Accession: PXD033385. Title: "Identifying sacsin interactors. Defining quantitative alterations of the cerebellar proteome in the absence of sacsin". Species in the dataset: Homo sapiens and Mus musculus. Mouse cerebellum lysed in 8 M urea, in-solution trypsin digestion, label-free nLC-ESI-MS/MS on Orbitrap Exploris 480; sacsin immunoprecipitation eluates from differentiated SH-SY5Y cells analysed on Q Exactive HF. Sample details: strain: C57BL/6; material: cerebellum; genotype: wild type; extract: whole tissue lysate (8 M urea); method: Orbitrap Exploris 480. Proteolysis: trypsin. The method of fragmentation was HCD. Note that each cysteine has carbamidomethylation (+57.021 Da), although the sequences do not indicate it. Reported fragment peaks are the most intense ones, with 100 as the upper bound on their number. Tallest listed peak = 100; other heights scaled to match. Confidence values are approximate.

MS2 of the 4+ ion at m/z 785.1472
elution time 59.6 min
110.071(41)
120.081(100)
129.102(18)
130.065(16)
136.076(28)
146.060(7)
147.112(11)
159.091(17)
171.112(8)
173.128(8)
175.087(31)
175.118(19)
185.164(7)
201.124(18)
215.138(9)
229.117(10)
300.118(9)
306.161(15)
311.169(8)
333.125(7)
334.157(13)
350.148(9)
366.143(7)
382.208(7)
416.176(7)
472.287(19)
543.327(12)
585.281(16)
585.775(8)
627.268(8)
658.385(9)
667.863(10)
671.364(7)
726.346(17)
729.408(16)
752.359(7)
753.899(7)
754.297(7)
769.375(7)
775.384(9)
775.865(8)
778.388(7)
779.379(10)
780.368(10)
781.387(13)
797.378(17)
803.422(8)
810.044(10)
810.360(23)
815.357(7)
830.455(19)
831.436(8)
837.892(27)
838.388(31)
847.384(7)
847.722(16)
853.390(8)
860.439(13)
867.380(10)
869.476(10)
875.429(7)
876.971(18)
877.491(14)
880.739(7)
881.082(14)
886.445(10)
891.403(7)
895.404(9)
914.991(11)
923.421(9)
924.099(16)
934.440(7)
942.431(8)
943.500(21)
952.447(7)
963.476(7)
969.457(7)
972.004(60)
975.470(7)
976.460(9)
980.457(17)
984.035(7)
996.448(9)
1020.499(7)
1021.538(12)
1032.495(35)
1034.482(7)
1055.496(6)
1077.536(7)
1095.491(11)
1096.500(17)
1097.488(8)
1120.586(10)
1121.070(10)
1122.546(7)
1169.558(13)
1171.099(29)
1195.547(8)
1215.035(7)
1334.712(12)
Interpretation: TDGAAPNVAPSDVGGGGGTNRELTITWAPLSR
Confidence: good, 90%
Modified residues: none | Molecular formula: C133H213N41O47 | Mass error: +1.9 ppm | Matched intensity: 26% | Species: Mus musculus | Precursor neutral mass: 3136.560 Da | Order not shown by the fragments: T1-A5, P6-N7, P10-D12, G16-I25, P29-S31
Assigned peaks:
m/z 159.09: imm W
m/z 175.12: y1
m/z 300.12: internal-PSD
m/z 311.17: internal-PNV
m/z 382.21: internal-APNV
m/z 416.18: b5
m/z 472.29: y4
m/z 543.33: y5
m/z 627.27: b7
m/z 726.35: b8
m/z 729.41: y6
m/z 779.38: b9-H2O
m/z 797.38: b9
m/z 830.46: y7
m/z 914.99: y17 2+
m/z 943.50: y18 2+
m/z 963.48: y19-NH3 2+
m/z 972.00: y19 2+
m/z 1021.54: y20 2+
m/z 1096.50: b12
m/z 1171.10: y23 2+
m/z 1195.55: b13